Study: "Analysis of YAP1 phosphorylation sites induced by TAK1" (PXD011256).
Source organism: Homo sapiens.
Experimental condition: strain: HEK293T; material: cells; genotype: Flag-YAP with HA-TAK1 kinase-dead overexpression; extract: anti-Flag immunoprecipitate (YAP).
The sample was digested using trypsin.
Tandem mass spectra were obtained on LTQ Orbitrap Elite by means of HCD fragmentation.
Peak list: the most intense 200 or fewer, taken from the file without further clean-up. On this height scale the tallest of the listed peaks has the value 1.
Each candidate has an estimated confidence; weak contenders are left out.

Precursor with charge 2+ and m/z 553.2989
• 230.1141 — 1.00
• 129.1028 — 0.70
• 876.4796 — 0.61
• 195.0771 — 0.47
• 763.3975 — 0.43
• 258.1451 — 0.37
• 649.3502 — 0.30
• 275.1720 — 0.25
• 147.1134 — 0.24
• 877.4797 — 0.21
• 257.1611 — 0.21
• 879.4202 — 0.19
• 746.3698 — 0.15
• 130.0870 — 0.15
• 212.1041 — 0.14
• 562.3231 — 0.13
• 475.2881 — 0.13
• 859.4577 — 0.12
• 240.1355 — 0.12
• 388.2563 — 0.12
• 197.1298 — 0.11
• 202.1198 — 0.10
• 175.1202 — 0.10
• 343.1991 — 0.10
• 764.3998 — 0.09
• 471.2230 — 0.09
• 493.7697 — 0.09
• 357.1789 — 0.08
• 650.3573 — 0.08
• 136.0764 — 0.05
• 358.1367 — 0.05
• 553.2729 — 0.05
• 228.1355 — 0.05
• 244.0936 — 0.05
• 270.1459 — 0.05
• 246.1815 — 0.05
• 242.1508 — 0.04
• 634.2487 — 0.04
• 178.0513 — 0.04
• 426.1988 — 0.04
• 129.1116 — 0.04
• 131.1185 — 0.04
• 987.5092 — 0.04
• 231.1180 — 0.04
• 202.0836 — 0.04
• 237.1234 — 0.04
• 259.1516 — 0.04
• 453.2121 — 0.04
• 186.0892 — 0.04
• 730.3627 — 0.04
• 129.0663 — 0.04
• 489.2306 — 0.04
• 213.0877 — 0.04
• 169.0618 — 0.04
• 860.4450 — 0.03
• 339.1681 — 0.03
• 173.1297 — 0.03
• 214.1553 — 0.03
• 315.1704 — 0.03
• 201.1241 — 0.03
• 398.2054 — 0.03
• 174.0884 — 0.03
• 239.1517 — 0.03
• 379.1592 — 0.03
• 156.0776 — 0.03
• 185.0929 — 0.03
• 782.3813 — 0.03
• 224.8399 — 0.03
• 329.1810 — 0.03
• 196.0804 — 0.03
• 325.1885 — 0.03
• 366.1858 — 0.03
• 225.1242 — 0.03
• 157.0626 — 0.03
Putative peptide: TQLNSSSLQK, 0.99
PTMs: none
Chemical formula: C45H80N14O18
Backbone bonds with an ion: 8 of 9
Organism: Homo sapiens
Stretches of unproven order: T1-Q2
Matched peaks: y1 +K at 147.1134, y2 +Q at 275.1720, y3 +L at 388.2563, y4 +S at 475.2881, y5 +S at 562.3231, y6 +S at 649.3502, y7 +N at 763.3975, y8 +L at 876.4796, b2 +TQ at 230.1141, b3 +L at 343.1991, y1-H2O at 129.1028, y1-NH3 at 130.0870, y2-H2O at 257.1611, y2-NH3 at 258.1451, y7-NH3 at 746.3698, y8-NH3 at 859.4577, y9-NH3 at 987.5092, y9-H2O++ at 493.7697, b2-H2O at 212.1041, b2-NH3 at 213.0877, b3-H2O at 325.1885, a2 at 202.1198, internal SL-CO at 173.1297, internal NS-CO at 174.0884, internal SL at 201.1241, internal NS at 202.0836, internal QL-CO at 214.1553, internal LN at 228.1355, internal QL at 242.1508, internal SLQ at 329.1810, b2 isotope at 231.1180, y6 isotope at 650.3573, y7 isotope at 764.3998, y8 isotope at 877.4797